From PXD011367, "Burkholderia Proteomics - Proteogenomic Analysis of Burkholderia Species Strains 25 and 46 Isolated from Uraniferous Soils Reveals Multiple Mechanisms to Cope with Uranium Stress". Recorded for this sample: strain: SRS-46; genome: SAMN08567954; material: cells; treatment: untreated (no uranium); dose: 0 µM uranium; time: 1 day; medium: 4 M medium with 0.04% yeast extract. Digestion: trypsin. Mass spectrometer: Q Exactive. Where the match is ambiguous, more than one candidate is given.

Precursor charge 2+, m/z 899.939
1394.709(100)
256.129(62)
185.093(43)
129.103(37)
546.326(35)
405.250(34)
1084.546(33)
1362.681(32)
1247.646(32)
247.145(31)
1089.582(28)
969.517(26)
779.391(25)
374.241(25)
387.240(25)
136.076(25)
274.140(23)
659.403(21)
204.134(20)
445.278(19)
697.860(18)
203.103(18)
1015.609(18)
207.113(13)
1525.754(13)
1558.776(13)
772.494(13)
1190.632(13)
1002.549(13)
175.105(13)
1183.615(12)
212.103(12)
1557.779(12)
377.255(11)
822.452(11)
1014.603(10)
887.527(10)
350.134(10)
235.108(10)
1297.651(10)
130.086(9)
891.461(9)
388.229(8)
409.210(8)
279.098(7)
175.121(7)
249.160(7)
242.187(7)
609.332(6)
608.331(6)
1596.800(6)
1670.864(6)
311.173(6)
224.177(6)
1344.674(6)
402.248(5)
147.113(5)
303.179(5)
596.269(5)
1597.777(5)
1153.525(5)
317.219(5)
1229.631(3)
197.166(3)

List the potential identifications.
TTAYDGTSDDLLTAGLGK
Assignment confidence: 99%

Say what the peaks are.
ion	m/z
y1-H2O	129.103
y1-NH3	130.086
imm. Y	136.076
y1	147.113
a2	175.105
b2-H2O	185.093
b2	203.103
y2	204.134
AY-CO internal	207.113
AY internal	235.108
b3-H2O	256.129
b3	274.140
YD internal	279.098
y3	317.219
AYD internal	350.134
y4	374.241
y5	445.278
y6	546.326
y7	659.403
y8	772.494
y9	887.527
y10	1002.549
y11	1089.582
y12	1190.632
y13-H2O	1229.631
y13	1247.646
y14-H2O	1344.674
y14	1362.681
y15	1525.754
Probably co-isolated: KLYPNVDFYSGIVQR, 2+, precursor 899.98. Ions: y1 175.121, b2 242.187, y2 303.179, y3 402.248, b3 405.250, y7 822.452, y8 969.517, y9 1084.546, y10 1183.615, y11 1297.651, y12 1394.709, y13 1557.779, y14 1670.864